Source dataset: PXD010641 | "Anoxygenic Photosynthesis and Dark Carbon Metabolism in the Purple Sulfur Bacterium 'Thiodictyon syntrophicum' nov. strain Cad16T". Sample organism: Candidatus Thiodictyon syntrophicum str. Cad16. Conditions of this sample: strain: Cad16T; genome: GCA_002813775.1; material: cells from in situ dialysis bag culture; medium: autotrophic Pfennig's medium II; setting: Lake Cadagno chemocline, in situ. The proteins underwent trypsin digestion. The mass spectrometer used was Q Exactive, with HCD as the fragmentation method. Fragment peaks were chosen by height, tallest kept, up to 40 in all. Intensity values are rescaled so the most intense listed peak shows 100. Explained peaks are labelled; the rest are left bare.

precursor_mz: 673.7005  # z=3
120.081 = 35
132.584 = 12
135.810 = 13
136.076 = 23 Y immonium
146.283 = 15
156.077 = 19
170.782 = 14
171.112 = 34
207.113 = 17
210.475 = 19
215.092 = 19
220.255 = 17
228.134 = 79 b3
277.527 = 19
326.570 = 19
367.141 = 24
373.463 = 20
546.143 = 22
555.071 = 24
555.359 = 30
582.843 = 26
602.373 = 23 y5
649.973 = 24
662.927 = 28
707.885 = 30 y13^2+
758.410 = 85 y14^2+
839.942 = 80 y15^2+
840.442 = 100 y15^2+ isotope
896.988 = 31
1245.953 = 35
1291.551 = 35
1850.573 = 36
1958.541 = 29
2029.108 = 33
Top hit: AGVLYTPDLTSALDGITRR
Confidence: fairly high
Not ruled out: none
Mods: none
Elemental formula: C88H147N25O29
Calculated monoisotopic mass: 2018.0797 Da
Precursor mass error: +0.0 ppm
Intensity explained: 39%
Cleavages seen: 5 of 18
Protein: Branched-chain-amino-acid aminotransferase (ilvE, A0A2K8U301)
Taxon: Candidatus Thiodictyon
Order not shown by the fragments: A1-V3, P7-D14, G15-R19